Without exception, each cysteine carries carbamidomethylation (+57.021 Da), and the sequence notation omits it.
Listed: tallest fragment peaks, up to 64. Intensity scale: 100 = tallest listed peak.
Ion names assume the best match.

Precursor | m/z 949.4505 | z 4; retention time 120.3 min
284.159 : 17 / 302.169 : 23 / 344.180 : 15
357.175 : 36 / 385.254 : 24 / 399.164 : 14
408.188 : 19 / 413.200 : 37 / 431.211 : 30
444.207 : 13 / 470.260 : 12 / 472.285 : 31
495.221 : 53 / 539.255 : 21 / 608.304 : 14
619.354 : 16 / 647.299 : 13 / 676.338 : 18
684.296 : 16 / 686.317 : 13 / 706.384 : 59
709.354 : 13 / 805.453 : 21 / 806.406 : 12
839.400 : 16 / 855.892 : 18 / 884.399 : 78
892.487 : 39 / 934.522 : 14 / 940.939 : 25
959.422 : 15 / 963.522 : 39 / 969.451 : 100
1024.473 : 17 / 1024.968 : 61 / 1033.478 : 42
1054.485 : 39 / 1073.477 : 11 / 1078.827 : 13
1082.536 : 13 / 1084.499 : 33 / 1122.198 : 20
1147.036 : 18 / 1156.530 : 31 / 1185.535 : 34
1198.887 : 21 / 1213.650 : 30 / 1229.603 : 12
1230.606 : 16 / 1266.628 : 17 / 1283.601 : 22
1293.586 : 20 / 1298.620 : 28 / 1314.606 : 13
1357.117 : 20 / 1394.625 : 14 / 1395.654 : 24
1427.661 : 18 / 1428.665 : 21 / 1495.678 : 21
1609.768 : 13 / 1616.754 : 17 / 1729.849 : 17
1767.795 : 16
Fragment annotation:
408.188,y3 +CTK
495.221,y4 +S
608.304,y5 +I
709.354,y6 +T
1156.530,y10
1293.586,y11 +H
647.299,y11^2
1394.625,y12 +T
1495.678,y13 +T
855.892,y16^2 +GSA
1767.795,y17 +G
884.399,y17^2
940.939,y18^2 +L
1033.478,y20^2 +QG
1147.036,y23^2 +GGI
1283.601,y26^2 +GTD
1357.117,y27^2 +F
1084.499,y33^3
1122.198,y34^3 +L
1198.887,y36^3 +TE
302.169,b3 +SIT
431.211,b4 +E
969.451,b10
1082.536,b11 +L
1229.603,b12 +F
1616.754,b17
1729.849,b18 +I
1024.473,y20-H2O^2
1024.968,y20-NH3^2
284.159,b3-H2O
413.200,b4-H2O
344.180,int ITE
357.175,int ELGG
1230.606,b12 iso1
Best hit: SITELGGSSHLFGTDGGIQGLGGSATTHMSTQTISCTK
Estimated confidence: very strong
Modified residues: only the fixed ones
Bonds covered: 21 of 37
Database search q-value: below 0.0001
From protein: Fibrinogen alpha chain (fga, A0A671UFZ0)
Location: 342-379
Taxon: Sparus aurata
Precursor neutral mass: 3793.773 Da
Stretches of unproven order: S1-I2, G6-H10, G13-D15, Q19-G20, G23-A25, M29-Q32, C36-K38

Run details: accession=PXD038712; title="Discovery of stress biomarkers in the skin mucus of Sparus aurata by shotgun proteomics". Taxonomy: Sparus aurata. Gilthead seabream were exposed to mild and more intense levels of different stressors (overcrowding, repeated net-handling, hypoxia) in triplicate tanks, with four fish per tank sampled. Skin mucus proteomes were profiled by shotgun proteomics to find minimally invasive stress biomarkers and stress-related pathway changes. Skin mucus diluted, solubilised with DTT/EDTA buffer, cleaned up with a 2D clean-up kit, SP3 preparation, trypsin/LysC digestion; nanoLC C18 (50 cm) on Q Exactive, positive DDA top-10 HCD. The sample: material: skin mucus; treatment: hypoxia. Proteins were digested with trypsin. The instrument used was Q Exactive.